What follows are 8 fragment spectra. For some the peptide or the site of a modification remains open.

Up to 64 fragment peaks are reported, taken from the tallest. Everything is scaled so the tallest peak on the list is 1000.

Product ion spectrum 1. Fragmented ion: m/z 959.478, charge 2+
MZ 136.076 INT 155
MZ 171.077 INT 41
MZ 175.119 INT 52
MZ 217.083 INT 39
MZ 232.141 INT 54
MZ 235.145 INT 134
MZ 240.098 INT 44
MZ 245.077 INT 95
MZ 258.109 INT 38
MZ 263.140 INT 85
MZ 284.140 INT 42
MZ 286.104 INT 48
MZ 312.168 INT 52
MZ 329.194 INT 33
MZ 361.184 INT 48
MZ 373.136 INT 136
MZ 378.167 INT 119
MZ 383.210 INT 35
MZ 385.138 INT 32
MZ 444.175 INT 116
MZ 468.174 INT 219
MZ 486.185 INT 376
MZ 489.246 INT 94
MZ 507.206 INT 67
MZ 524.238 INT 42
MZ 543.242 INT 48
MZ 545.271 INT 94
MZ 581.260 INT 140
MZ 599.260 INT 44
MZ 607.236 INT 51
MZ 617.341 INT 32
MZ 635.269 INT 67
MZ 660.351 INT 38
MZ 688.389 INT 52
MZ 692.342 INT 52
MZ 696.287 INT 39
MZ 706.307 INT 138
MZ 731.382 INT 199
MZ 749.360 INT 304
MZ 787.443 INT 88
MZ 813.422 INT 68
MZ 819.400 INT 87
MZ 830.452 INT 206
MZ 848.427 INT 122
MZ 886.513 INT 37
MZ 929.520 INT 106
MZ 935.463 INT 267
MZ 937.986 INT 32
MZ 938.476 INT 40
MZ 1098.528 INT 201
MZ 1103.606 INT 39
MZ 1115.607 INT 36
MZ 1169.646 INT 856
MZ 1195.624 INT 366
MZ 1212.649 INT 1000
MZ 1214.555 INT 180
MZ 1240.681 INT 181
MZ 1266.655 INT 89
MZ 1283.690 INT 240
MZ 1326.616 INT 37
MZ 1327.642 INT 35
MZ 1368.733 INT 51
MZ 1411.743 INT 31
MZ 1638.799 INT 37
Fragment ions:
* 175.12 = y1 +R
* 232.14 = y2 +G
* 361.18 = y3 +E
* 489.25 = y4 +Q
* 660.35 = y5 +K[+43.0058]
* 731.38 = y6 +A
* 830.45 = y7 +V
* 929.52 = y8 +V
* 1115.61 = y9 +W
* 1212.65 = y10 +P
* 1283.69 = y11 +A
* 1411.74 = y12 +Q
* 263.14 = b2 +YV
* 378.17 = b3 +D
* 507.21 = b4 +E
* 635.27 = b5 +Q
* 706.31 = b6 +A
* 813.42 = y7-NH3
* 1195.62 = y10-NH3
* 1266.66 = y11-NH3
* 1638.80 = y14-NH3
* 819.40 = y14-H2O(2+)
* 235.15 = a2
* 217.08 = internal DE-CO
* 240.10 = internal EQ-H2O
* 245.08 = internal DE
* 258.11 = internal EQ
* 284.14 = internal PW
* 373.14 = internal DEQ
* 383.21 = internal PWV
* 444.18 = internal DEQA
* 136.08 = Y immonium
ID: YVDEQAPWVVAK[+43.0058]QEGR (confidence 0.90)
Cleavages seen: 14 of 15
Stretches of unproven order: Y1-V2

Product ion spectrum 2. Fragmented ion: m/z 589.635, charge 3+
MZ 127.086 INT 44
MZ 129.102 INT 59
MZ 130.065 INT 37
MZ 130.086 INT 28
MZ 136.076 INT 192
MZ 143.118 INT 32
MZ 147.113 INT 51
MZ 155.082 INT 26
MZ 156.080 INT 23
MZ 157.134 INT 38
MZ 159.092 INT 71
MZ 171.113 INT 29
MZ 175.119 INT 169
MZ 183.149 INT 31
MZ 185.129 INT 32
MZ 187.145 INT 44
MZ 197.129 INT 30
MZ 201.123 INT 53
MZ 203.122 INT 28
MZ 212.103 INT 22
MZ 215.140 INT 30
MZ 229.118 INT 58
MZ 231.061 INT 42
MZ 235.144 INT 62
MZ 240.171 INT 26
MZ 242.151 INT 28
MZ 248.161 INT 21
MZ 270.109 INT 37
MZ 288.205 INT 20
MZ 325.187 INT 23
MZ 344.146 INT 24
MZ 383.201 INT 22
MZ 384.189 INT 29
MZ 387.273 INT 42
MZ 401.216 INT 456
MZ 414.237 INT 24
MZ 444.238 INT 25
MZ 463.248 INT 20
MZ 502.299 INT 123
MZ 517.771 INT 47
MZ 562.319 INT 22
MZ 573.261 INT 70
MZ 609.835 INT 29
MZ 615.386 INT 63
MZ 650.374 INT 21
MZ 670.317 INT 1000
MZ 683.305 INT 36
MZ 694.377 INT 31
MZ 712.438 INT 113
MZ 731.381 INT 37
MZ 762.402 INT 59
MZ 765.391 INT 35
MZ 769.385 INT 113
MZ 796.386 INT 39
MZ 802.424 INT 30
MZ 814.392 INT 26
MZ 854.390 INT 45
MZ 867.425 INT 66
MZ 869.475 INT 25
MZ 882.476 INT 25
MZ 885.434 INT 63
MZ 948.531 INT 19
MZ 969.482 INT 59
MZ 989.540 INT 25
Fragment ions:
* 175.12 = y1 +R
* 401.22 = y3 +PE
* 573.26 = y5 +GD
* 670.32 = y6 +P
* 769.39 = y7 +V
* 882.48 = y8 +I
* 231.06 = b2 +N[+0.9840]D
* 344.15 = b3 +L
* 814.39 = b8
* 885.43 = b9 +A
* 383.20 = y3-H2O
* 384.19 = y3-NH3
* 683.31 = b7-H2O
* 796.39 = b8-H2O
* 867.43 = b9-H2O
* 127.09 = internal PG-CO
* 155.08 = internal PG
* 157.13 = internal LA-CO
* 185.13 = internal LA
* 187.15 = internal TL-CO
* 197.13 = internal VP
* 201.12 = internal DL-CO
* 215.14 = internal TL
* 229.12 = internal DL
* 242.15 = internal LQ
* 270.11 = internal PGD
ID: N[+0.9840]DLQGATLAIVPGDPER (confidence 0.98)
Cleavages seen: 9 of 16
Stretches of unproven order: N1-D2, Q4-L8, G13-D14, P15-E16

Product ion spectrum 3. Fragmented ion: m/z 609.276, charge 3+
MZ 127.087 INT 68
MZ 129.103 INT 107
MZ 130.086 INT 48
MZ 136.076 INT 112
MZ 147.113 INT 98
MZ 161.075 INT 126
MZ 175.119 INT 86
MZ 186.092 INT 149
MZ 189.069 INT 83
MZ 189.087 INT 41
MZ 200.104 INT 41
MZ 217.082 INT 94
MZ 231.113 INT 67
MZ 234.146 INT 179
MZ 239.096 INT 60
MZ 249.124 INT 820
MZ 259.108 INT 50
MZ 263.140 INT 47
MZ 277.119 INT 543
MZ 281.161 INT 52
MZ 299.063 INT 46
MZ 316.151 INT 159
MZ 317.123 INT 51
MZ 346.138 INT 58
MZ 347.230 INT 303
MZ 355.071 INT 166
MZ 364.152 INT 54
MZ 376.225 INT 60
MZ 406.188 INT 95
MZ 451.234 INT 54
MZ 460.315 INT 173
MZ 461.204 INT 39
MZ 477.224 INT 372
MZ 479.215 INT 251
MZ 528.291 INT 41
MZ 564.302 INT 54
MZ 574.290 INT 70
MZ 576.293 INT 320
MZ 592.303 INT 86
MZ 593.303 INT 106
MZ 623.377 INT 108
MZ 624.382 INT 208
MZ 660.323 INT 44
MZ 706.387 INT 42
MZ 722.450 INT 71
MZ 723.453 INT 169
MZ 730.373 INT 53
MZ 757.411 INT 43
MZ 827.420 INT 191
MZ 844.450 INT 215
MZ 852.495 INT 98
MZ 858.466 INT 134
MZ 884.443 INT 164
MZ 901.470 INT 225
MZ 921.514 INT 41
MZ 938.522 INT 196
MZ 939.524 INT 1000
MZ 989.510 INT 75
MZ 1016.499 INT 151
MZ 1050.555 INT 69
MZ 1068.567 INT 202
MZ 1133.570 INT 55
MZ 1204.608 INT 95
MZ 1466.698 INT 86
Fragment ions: no ion series assigned
ID: unidentified

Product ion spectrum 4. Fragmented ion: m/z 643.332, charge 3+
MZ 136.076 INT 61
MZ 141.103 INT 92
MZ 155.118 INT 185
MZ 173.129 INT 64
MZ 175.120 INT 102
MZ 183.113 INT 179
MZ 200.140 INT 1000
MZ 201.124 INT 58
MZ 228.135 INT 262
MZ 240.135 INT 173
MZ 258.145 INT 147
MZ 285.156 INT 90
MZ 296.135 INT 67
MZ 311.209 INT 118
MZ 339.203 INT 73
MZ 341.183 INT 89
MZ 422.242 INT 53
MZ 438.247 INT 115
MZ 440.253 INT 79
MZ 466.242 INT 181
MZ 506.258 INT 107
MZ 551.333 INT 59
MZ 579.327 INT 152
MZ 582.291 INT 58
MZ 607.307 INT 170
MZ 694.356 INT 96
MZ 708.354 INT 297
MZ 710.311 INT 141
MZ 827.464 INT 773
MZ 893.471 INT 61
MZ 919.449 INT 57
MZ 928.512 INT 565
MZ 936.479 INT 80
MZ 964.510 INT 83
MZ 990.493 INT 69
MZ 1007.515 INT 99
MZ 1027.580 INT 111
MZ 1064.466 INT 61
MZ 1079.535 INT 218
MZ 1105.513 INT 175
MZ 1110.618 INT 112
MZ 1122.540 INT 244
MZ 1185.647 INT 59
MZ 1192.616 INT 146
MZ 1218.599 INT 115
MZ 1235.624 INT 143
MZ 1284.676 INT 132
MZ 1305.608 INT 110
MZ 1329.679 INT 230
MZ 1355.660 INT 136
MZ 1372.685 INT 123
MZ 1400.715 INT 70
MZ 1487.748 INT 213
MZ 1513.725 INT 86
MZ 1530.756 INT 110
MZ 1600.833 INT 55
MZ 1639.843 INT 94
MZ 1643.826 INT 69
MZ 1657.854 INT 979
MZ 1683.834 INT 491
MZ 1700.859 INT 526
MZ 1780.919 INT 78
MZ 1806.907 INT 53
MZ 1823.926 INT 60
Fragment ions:
* 175.12 = y1 +R
* 506.26 = y4 +TTE
* 607.31 = y5 +T
* 708.35 = y6 +T
* 936.48 = y8 +GK[+43.0058]
* 1007.52 = y9 +A
* 1122.54 = y10 +D
* 1235.62 = y11 +I
* 1372.69 = y12 +H
* 1530.76 = y14 +SA
* 1643.83 = y15 +I
* 1700.86 = y16 +G
* 228.14 = b2 +NI
* 285.16 = b3 +G
* 919.45 = y8-NH3
* 990.49 = y9-NH3
* 1105.51 = y10-NH3
* 1218.60 = y11-NH3
* 1355.66 = y12-NH3
* 1513.73 = y14-NH3
* 1683.83 = y16-NH3
* 200.14 = a2
* 964.51 = p(2+)
* 173.13 = internal IS-CO
* 183.11 = internal IS-H2O
* 201.12 = internal IS
* 240.14 = internal GIS-H2O
* 258.15 = internal GIS
* 296.14 = internal SAH
ID: NIGISAHIDAGK[+43.0058]TTTTER (confidence 0.85); or none of these (confidence 0.15)
Cleavages seen: 12 of 17
Stretches of unproven order: N1-I2, S5-A6, G11-K12, T15-E17

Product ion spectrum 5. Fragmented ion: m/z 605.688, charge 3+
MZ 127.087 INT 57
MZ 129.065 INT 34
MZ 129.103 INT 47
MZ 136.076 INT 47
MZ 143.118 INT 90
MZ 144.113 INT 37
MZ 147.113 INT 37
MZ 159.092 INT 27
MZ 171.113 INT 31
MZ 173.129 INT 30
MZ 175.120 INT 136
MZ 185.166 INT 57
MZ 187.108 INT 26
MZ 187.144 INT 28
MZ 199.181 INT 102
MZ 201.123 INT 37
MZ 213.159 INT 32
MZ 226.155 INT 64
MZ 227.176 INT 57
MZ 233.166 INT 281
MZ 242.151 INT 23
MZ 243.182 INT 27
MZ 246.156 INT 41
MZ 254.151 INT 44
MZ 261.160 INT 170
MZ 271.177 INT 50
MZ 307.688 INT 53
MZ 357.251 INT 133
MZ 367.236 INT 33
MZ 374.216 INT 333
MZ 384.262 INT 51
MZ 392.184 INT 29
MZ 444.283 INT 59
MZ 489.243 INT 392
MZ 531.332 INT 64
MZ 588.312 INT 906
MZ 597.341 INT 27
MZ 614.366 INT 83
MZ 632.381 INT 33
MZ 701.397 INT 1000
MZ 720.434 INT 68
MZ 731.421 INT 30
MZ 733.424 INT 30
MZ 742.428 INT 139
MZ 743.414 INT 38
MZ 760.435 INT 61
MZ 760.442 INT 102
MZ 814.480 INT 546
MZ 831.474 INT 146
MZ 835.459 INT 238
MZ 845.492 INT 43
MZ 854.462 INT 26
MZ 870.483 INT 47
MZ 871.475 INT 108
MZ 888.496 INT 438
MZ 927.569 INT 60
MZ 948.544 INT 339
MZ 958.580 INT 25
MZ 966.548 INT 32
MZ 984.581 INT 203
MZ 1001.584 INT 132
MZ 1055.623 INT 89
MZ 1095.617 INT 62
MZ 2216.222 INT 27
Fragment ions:
* 175.12 = y1 +R
* 246.16 = y2 +A
* 374.22 = y3 +Q
* 489.24 = y4 +D
* 588.31 = y5 +V
* 701.40 = y6 +L
* 814.48 = y7 +L
* 927.57 = y8 +L
* 984.58 = y9 +G
* 1055.62 = y10 +A
* 271.18 = b2 +[+43.0058]-KV
* 384.26 = b3 +L
* 531.33 = b4 +F
* 632.38 = b5 +T
* 760.44 = b6 +Q
* 831.47 = b7 +A
* 888.50 = b8 +G
* 1001.58 = b9 +L
* 254.15 = b2-NH3
* 127.09 = b2-H2O(2+)
* 367.24 = b3-NH3
* 307.69 = b5-H2O(2+)
* 742.43 = b6-H2O
* 743.41 = b6-NH3
* 870.48 = b8-H2O
* 871.48 = b8-NH3
* 144.11 = a1
* 243.18 = a2
* 129.07 = internal AG
* 143.12 = internal GL-CO
* 171.11 = internal GL
* 185.17 = internal VL-CO
* 199.18 = internal LL-CO
* 213.16 = internal VL
* 227.18 = internal LL
* 233.17 = internal LF-CO
* 242.15 = internal AGL
* 261.16 = internal LF
ID: [+43.0058]-KVLFTQAGLLLVDQAR (confidence 0.65); or K[+43.0058]VLFTQAGLLLVDQAR (confidence 0.10); or none of these (confidence 0.25)

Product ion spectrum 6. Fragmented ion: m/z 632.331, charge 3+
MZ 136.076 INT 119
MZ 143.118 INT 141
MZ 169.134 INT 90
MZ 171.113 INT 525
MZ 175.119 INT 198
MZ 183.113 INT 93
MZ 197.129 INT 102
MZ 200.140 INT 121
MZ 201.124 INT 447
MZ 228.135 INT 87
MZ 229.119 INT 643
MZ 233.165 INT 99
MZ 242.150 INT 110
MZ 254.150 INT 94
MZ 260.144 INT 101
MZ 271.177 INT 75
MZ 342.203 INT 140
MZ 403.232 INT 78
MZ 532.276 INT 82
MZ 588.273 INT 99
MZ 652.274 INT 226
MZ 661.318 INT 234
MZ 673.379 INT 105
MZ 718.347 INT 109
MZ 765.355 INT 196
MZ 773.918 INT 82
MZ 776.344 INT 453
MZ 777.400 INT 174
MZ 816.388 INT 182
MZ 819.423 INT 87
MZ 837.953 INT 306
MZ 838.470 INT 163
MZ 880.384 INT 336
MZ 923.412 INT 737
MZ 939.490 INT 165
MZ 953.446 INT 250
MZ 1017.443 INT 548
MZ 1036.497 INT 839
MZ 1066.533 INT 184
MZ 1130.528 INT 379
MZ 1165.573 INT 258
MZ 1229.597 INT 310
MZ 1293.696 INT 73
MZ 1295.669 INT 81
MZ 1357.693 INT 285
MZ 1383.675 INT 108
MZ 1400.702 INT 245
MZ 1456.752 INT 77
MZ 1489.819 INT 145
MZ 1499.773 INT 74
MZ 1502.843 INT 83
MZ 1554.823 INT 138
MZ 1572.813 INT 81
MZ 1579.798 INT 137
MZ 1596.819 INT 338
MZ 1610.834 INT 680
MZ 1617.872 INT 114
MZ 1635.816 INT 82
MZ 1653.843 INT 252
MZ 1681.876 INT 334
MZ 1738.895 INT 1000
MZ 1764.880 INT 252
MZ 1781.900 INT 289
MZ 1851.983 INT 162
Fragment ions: no ion series assigned
ID: no peptide assigned

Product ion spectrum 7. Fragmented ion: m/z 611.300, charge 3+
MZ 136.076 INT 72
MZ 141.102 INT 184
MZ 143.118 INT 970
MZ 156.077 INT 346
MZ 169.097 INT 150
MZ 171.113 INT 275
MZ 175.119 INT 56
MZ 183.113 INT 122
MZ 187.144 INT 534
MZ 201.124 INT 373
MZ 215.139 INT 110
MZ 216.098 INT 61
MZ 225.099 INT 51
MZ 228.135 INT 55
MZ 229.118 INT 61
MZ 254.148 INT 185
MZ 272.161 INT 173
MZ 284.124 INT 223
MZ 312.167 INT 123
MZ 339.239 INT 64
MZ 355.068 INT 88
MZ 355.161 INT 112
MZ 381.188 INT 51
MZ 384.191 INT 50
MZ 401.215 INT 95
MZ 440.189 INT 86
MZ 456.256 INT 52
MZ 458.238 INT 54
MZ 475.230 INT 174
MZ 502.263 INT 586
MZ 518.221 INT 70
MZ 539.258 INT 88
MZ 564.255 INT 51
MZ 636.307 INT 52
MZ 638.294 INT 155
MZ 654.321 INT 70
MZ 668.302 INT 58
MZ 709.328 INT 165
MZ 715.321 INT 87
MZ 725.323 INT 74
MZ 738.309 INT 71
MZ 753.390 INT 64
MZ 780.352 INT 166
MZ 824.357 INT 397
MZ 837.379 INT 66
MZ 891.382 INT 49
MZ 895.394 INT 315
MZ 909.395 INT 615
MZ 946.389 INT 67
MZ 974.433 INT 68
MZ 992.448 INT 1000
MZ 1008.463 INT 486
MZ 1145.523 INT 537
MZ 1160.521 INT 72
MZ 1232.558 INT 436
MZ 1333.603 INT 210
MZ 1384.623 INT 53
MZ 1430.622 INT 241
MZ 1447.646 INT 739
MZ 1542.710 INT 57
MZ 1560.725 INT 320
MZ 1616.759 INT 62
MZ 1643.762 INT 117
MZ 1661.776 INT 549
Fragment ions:
* 175.12 = y1 +R
* 401.22 = y3 +PT[+27.9949]
* 502.26 = y4 +T
* 780.35 = y6 +YD
* 909.40 = y7 +E
* 1008.46 = y8 +V
* 1145.52 = y9 +H
* 1232.56 = y10 +S
* 1333.60 = y11 +T
* 1447.65 = y12 +N
* 1560.73 = y13 +I
* 1661.78 = y14 +T
* 171.11 = b2 +GI
* 272.16 = b3 +T
* 384.19 = y3-NH3
* 891.38 = y7-H2O
* 564.26 = y9-H2O(2+)
* 1430.62 = y12-NH3
* 715.32 = y12-H2O(2+)
* 1542.71 = y13-H2O
* 1643.76 = y14-H2O
* 254.15 = b3-H2O
* 143.12 = a2
* 187.14 = internal IT-CO
* 201.12 = internal VE-CO
* 215.14 = internal IT
* 216.10 = internal NT
* 225.10 = internal SH
* 228.14 = internal IN
* 229.12 = internal VE
* 440.19 = internal NTSH
* 136.08 = Y immonium
ID: GITINTSHVEYDTPT[+27.9949]R (confidence 0.85); or none of these (confidence 0.15)
Cleavages seen: 12 of 15
Stretches of unproven order: G1-I2, Y11-D12, P14-T15

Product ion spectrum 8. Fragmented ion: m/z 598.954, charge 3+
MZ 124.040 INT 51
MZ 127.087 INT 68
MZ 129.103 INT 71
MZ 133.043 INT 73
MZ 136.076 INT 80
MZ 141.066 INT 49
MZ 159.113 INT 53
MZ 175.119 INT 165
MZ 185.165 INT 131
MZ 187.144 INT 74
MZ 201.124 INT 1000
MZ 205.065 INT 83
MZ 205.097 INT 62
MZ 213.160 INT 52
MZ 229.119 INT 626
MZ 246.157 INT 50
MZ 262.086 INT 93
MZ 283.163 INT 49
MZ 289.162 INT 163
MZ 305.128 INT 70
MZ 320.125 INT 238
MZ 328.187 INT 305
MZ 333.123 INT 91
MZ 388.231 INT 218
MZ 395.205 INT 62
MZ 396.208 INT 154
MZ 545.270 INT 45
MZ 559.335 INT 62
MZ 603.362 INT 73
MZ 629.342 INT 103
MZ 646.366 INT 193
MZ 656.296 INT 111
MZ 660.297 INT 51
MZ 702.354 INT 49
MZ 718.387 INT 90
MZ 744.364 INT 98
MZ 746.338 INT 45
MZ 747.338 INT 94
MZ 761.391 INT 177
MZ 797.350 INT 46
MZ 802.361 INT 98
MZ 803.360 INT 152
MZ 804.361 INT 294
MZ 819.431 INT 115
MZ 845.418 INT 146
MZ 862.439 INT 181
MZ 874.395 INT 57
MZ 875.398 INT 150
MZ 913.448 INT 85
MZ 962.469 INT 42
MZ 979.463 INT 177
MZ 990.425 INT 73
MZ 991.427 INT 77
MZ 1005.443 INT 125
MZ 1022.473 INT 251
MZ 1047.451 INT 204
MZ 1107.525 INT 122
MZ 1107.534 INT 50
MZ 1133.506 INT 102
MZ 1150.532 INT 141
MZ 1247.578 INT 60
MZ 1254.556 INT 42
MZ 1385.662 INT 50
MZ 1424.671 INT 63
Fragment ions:
* 175.12 = y1 +R
* 289.16 = y2 +N
* 388.23 = y3 +V
* 559.34 = y4 +K[+43.0058]
* 646.37 = y5 +S
* 761.39 = y6 +D
* 862.44 = y7 +T
* 1022.47 = y8 +C[+57.0215]
* 1150.53 = y10 +GA
* 229.12 = b2 +DI
* 328.19 = b3 +V
* 702.35 = b7
* 629.34 = y5-NH3
* 744.36 = y6-NH3
* 845.42 = y7-NH3
* 1005.44 = y8-NH3
* 1133.51 = y10-NH3
* 802.36 = b15-NH3(2+)
* 201.12 = a2
* 185.17 = internal IV-CO
* 205.07 = internal GM[+15.9949]
* 213.16 = internal IV
* 262.09 = internal C[+57.0215]T
* 333.12 = internal AC[+57.0215]T
* 133.04 = C(cam) immonium
ID: DIVIGM[+15.9949]GAC[+57.0215]TDSK[+43.0058]VNR (confidence 0.90)
Cleavages seen: 12 of 15
Stretches of unproven order: D1-I2, I4-M6

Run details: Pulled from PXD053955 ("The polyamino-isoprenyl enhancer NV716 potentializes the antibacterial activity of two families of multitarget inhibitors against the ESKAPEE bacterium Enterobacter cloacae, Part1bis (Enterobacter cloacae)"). Taxon: Enterobacter cloacae. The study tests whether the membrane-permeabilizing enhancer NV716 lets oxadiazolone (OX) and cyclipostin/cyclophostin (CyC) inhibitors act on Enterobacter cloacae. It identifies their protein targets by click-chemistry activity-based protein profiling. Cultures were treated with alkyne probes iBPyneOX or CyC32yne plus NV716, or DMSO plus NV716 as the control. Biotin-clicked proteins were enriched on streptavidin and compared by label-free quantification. Peptides were generated by digestion with trypsin. The data come from Q Exactive Plus. The peak lists were processed by MaxQuant, which moves fragments of known charge to their 1+ m/z.